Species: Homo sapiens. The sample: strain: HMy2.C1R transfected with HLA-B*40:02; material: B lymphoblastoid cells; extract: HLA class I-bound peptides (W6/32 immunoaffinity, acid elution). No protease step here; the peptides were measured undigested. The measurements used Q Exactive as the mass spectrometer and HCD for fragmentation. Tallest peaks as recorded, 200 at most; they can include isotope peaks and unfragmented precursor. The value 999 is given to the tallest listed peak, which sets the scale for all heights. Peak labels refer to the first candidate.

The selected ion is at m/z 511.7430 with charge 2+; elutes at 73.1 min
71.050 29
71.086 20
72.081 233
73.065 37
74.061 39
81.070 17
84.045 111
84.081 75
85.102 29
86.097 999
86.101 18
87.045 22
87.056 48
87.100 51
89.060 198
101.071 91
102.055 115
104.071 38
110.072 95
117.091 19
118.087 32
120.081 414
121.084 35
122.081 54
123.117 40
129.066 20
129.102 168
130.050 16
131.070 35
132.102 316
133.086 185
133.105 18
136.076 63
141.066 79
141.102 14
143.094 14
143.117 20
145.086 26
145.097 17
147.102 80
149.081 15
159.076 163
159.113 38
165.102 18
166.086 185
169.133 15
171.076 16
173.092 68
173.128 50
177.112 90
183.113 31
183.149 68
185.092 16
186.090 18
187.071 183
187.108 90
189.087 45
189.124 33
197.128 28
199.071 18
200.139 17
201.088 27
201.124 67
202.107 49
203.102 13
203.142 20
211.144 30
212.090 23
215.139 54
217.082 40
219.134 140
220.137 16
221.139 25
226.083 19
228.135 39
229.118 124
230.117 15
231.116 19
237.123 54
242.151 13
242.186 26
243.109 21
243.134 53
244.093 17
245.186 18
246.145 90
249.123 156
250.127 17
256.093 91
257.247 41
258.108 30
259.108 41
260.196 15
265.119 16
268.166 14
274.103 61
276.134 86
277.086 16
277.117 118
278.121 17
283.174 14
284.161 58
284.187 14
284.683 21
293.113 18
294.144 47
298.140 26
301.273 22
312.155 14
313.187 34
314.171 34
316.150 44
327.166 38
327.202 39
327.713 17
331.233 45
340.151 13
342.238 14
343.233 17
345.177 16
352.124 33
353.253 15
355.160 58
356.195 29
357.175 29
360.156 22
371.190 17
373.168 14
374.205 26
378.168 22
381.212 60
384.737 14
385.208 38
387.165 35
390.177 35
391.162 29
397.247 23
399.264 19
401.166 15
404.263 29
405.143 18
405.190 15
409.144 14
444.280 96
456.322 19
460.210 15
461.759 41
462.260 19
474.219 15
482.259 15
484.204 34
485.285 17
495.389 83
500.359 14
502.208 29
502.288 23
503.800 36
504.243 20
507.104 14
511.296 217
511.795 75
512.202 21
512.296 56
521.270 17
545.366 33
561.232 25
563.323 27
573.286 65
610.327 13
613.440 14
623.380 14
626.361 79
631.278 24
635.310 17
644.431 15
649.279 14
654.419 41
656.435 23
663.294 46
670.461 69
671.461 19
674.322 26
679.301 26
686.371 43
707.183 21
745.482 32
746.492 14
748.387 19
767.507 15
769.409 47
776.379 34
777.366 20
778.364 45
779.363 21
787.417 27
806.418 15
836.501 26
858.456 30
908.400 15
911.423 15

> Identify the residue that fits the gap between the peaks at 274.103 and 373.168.
The step is 99.065; valine (V) has residue mass 99.068 and matches it.

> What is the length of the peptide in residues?
9 residues.

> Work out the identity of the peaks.
72.081 immonium V | 84.045 immonium E-H2O | 86.097 immonium L/I | 87.056 immonium N | 101.071 immonium Q | 102.055 immonium E | 120.081 immonium F | 121.084 immonium F iso1 | 132.102 y1 | 133.105 y1 iso1 | 159.076 a2 | 187.071 b2 | 228.135 y2-H2O | 229.118 y2-NH3 | 246.145 y2 | 256.093 b3-H2O | 274.103 b3 | 298.140 ESV-H2O internal | 316.150 ESV internal | 345.177 a4 | 355.160 b4-H2O | 356.195 y3-H2O | 357.175 y3-NH3 | 373.168 b4 | 374.205 y3 | 390.177 FQN internal | 484.204 b5-H2O | 504.243 y4-NH3 | 521.270 y4 | 631.278 b6-H2O | 649.279 b6

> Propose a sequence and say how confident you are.
GESVEFQNL
Reliability: high, 99%

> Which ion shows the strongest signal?
m/z 86.097, ion immonium L/I, the immonium ion of leucine or isoleucine.

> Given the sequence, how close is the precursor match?
Theoretical m/z = 511.7431, thus error = -0.2 ppm.

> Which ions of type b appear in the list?
b2, b3, b4 and b6.

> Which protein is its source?
DNA-directed RNA polymerase II subunit RPB1 (POLR2A, P24928), residues 898 to 906.